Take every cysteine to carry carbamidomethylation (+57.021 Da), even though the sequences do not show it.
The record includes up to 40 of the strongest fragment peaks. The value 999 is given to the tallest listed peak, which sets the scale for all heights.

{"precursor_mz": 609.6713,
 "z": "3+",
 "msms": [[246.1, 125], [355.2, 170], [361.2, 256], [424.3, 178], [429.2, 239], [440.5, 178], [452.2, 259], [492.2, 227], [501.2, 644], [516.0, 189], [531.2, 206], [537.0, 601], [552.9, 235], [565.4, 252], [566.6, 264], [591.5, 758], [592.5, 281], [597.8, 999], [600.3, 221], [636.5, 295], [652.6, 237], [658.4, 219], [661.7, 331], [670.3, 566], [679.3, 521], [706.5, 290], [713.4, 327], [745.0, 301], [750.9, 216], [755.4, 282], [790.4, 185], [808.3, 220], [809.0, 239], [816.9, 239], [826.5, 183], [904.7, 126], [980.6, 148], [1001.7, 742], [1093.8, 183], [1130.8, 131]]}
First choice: EAVGIQDLPSTLYTALK[+8.0142], fairly confident
Mods: a heavy SILAC label on K17
Elemental formula: C76[13C]6H135N17[15N]2O27
Precursor mass error: +0.2 ppm
Neutral mass: 1825.992 Da
Residues whose order the peaks leave open: E1-I5, Q6-D7, S10-Y13, A15-K17
Annotated peaks: y4 = 440.5 | b5-H2O = 452.2 | y9²⁺ = 501.2 | y12²⁺ = 679.3 | b7 = 713.4 | b14²⁺ = 745.0 | y14-H2O²⁺ = 755.4 | b8 = 826.5 | y8 = 904.7 | y9 = 1001.7

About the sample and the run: The specimen is from Staphylococcus aureus subsp. aureus str. Newman. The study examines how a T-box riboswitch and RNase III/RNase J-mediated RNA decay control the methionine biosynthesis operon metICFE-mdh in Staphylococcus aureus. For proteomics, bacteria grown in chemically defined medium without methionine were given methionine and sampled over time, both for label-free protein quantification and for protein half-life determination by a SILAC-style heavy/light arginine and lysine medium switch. Sample details: strain: Newman; material: cells; medium: chemically defined medium without methionine; treatment: methionine addition after methionine deprivation; dose: 10 mM methionine. For digestion, trypsin was used. Expect fragment mass errors of up to 0.5 m/z.